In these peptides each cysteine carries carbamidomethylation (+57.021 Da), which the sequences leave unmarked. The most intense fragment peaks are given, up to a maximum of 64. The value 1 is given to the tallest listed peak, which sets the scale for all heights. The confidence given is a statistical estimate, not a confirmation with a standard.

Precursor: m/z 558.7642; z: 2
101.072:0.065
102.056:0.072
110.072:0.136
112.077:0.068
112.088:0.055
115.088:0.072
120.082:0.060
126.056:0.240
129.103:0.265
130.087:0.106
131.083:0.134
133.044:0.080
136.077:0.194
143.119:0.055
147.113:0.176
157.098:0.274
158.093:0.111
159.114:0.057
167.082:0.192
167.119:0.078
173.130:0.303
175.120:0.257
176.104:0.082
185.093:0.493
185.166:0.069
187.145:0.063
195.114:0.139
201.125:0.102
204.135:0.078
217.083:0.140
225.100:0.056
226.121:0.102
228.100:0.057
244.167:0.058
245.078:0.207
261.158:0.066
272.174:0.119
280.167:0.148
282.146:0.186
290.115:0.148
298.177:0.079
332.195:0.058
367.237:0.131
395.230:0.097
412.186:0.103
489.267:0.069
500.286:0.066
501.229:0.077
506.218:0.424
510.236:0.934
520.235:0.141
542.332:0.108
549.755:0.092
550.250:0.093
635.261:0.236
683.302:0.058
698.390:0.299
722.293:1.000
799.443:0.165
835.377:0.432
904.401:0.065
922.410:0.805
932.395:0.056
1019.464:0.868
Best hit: PPSISEGCGGR 99%
Modifications: only the fixed ones | Precursor error: +9.7 ppm | Explained intensity: 67% | Bond coverage: 7 of 10 | Taxon: Homo sapiens | Order taken from the database: G7-G10
What each peak is:
175.120  y1
506.218  y5
635.261  y6
722.293  y7
835.377  y8
922.410  y9
1019.464  y10
510.236  y10++
195.114  b2
282.146  b3
395.230  b4
158.093  y1-NH3
904.401  y9-H2O
501.229  y10-H2O++
167.119  a2
367.237  a4
549.755  precursor-H2O++
550.250  precursor-NH3++
157.098  internal PS-CO
167.082  internal PS-H2O
173.130  internal SI-CO
185.093  internal PS
201.125  internal SI
217.083  internal SE
280.167  internal PSI-H2O
298.177  internal PSI
102.056  immonium E
112.088  immonium R-NH3
133.044  immonium C(cam)

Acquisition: Taxonomy: Homo sapiens. Sample conditions: method: Q Exactive, LC-MS/MS. Note that fragmentation was by HCD.